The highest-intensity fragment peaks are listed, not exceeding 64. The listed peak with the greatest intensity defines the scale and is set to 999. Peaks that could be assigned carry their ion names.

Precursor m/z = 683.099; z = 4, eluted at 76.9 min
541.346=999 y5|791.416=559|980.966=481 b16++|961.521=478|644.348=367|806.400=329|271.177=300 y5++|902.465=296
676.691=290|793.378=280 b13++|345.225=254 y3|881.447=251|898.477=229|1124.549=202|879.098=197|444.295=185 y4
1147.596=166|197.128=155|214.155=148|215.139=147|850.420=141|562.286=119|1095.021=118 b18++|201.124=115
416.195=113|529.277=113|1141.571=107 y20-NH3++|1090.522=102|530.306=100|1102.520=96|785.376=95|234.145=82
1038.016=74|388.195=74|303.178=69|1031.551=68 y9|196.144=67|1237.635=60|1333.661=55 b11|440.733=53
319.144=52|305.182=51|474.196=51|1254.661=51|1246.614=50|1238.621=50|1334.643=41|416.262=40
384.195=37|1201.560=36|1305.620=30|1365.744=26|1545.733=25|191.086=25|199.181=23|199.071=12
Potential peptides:
  WMLRQETSLTSHDLFDIDPVVAR (confidence 0.90)
Molecular formula: C121H189N33O37S; Monoisotopic mass: 2728.3643 Da; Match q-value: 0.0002; Protein: E3 ubiquitin-protein ligase TRIP12 (Trip12, G5E870); Protein's organism: Mus musculus; Measured neutral mass: 2728.367 Da; Order not fixed by the main ion series: W1-S11, H12-D13, F15-D16, I17-D18, V21-R23
Apparently also in the isolation window: QIGNRDTLWGLFNNLQR (3+), giving 303.178 [y2] | 416.262 [y3] | 530.306 [y4] | 644.348 [y5] | 791.416 [y6] | 898.477 [b8] | 961.521 [y8] | 1147.596 [y9] | 1254.661 [b11]

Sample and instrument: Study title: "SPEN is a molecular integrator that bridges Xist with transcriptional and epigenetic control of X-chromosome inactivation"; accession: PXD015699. Origin (species): Mus musculus. Experimental condition: material: nuclear extract; extract: GFP-trap immunoprecipitate. Digestion was done with trypsin. MS/MS on Q Exactive HF-X, fragmentation by HCD.